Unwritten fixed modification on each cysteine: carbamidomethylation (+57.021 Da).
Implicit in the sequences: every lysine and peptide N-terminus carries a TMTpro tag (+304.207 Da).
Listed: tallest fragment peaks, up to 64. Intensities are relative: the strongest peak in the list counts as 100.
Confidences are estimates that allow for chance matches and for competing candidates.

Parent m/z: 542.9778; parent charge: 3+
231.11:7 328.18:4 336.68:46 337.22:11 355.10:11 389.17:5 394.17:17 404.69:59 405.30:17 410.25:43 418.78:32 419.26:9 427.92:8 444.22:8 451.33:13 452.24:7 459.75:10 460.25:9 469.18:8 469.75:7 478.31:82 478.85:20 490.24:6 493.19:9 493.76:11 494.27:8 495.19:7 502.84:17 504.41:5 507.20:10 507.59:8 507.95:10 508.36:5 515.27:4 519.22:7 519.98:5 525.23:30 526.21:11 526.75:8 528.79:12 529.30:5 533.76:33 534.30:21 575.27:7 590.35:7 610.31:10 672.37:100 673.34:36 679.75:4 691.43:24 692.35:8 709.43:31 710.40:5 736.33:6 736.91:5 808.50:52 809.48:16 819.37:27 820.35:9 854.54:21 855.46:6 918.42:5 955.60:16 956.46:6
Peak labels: 389.17 -> y3 | 575.27 -> y5 | 672.37 -> y6 | 336.68 -> y6 2+ | 819.37 -> y7 | 410.25 -> y7 2+ | 918.42 -> y8 | 459.75 -> y8 2+ | 610.31 -> b3 | 709.43 -> b4 | 808.50 -> b5 | 955.60 -> b6 | 478.31 -> b6 2+ | 526.75 -> b7 2+ | 528.79 -> y10-H2O 2+ | 691.43 -> b4-H2O | 525.23 -> a2 | 673.34 -> y6 isotope | 692.35 -> b4-H2O isotope | 710.40 -> b4 isotope | 809.48 -> b5 isotope | 820.35 -> y7 isotope | 956.46 -> b6 isotope
Best hit: FTGVVFPGETLR
Match probability: 99%
Modifications: only the fixed ones | Calculated mass: 1625.9102 Da | Bond coverage: 6 of 11 | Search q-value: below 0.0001 | Protein match: Putative (R)-specific enoyl-CoA hydratase (KY5_2366c, A0A291Q7H6) | Taxon: Streptomyces formicae | Residues the ladder does not order: F1-G3, G8-E9, T10-R12

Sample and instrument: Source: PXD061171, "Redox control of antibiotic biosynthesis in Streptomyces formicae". The biological source of the sample is Streptomyces formicae. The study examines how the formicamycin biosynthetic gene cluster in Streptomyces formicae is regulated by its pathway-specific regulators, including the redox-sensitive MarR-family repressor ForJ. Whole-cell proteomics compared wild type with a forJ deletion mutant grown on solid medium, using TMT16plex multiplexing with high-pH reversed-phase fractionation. Proteolytic enzyme: trypsin. MS2 spectra: CID, acquired on Orbitrap Eclipse. The fragment scans are low resolution (about ±0.5 m/z).